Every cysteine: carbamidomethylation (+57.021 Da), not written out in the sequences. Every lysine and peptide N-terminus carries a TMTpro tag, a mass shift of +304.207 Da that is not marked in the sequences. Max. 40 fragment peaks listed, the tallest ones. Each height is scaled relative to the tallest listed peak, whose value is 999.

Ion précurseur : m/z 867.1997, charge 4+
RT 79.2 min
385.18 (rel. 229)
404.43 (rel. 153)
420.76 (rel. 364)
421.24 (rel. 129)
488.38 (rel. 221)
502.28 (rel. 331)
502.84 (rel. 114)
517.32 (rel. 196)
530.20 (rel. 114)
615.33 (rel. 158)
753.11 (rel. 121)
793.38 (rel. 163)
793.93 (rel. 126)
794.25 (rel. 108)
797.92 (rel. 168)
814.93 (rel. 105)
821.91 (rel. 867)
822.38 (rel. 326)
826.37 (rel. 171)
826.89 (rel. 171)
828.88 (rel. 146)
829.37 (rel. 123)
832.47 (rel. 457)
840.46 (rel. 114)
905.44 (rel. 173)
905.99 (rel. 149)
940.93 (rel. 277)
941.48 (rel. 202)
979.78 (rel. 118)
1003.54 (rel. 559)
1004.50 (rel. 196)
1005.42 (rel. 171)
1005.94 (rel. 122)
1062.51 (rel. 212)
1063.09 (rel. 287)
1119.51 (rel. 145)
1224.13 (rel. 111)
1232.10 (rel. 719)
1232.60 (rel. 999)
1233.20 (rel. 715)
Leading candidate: VLHDAYPELNEASAFDQIDKAPEER (99%)
Precursor error: -0.4 ppm | Matched intensity: 56% | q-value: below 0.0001 | From protein: Elongation factor Tu (tuf, A0A291QDM5) | Protein positions: 35-59 | Protein's organism: Streptomyces formicae | Order not fixed by the main ion series: H3-D4, P7-E8, N10-E11, S13-A14, D16-A21, P22-R25
Explained peaks: {"b4²⁺": 385.18, "b1": 404.43, "b5²⁺": 420.76, "b6²⁺": 502.28, "b2": 517.32, "y4": 530.20, "b8²⁺": 615.33, "y10²⁺": 753.11, "b11²⁺": 793.38, "y19³⁺": 821.91, "y11²⁺": 826.37, "b12²⁺": 828.88, "b5": 840.46, "y13²⁺": 905.44, "y14²⁺": 940.93, "b21³⁺": 979.78, "b6": 1003.54, "b6+i": 1004.50, "y16²⁺": 1062.51, "y17²⁺": 1119.51, "y19²⁺": 1232.60}

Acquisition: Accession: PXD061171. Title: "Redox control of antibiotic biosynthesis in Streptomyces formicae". The sample derives from Streptomyces formicae. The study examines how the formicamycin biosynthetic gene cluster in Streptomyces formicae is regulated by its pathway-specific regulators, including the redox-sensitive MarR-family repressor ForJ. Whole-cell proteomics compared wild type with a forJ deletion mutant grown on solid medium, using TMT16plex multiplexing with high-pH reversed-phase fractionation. Experimental condition: material: whole-cell biomass; medium: SFM agar; time: 5 days growth. enzyme=trypsin. For these measurements the instrument was Orbitrap Eclipse and fragmentation was done by CID. Fragment m/z values are accurate only to about 0.5.